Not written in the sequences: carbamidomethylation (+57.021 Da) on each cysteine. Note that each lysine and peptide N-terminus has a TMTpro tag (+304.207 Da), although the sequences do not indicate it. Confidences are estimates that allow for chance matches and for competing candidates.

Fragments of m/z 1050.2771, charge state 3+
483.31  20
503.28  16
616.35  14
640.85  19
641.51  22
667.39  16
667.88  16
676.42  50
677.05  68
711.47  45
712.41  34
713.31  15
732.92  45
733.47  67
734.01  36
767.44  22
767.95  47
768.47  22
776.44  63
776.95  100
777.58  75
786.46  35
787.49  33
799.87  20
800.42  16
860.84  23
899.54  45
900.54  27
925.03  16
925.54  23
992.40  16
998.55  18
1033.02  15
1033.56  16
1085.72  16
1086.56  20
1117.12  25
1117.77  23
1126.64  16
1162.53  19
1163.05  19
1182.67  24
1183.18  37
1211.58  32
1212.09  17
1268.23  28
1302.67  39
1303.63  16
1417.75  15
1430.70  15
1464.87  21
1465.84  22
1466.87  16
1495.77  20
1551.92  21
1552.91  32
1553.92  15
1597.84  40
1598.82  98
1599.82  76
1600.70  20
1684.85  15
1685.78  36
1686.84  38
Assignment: KIDTLTALSPAQSESVLGLLADAAR
Match confidence: 0.99
Alternatives: nothing close
Chemical formula: C126[13C]14H240N32[15N]4O44; Calculated monoisotopic mass: 3147.8000 Da; Precursor error: +3.0 ppm; Share of listed intensity explained: 34%; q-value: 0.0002; Organism: Streptomyces formicae; Residues whose order the peaks leave open: K1-D3, T4-T6, P10-A11, S13-E14, G18-L19, A21-R25
Peak labels:
483.31  20 b3^2
503.28  16 y5
616.35  14 y6
640.85  19 b6^2
641.51  22 ?
667.39  16 ?
667.88  16 ?
676.42  50 b7^2
677.05  68 ?
711.47  45 ?
712.41  34 ?
713.31  15 ?
732.92  45 ?
733.47  67 b8^2
734.01  36 ?
767.44  22 ?
767.95  47 ?
768.47  22 y8-18
776.44  63 ?
776.95  100 b9^2
777.58  75 ?
786.46  35 y8
787.49  33 ?
799.87  20 y16^2
800.42  16 ?
860.84  23 b11^2
899.54  45 y9
900.54  27 y9 iso1
925.03  16 b12^2
925.54  23 ?
992.40  16 ?
998.55  18 y10
1033.02  15 b14^2 or y21-18^2
1033.56  16 ?
1085.72  16 y11
1086.56  20 ?
1117.12  25 ?
1117.77  23 ?
1126.64  16 ?
1162.53  19 ?
1163.05  19 ?
1182.67  24 b17^2
1183.18  37 ?
1211.58  32 ?
1212.09  17 ?
1268.23  28 ?
1302.67  39 ?
1303.63  16 ?
1417.75  15 ?
1430.70  15 ?
1464.87  21 b8
1465.84  22 b8 iso1
1466.87  16 ?
1495.77  20 ?
1551.92  21 b9
1552.91  32 ?
1553.92  15 ?
1597.84  40 y16
1598.82  98 ?
1599.82  76 ?
1600.70  20 ?
1684.85  15 y17
1685.78  36 ?
1686.84  38 ?

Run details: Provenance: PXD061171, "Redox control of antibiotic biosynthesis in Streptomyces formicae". Sample from Streptomyces formicae. Sample conditions: material: whole-cell biomass; medium: SFM agar; time: 5 days growth. Proteins were subjected to digestion with trypsin. These are CID spectra acquired on Orbitrap Eclipse. MS2 resolution: low (0.5 m/z tolerance).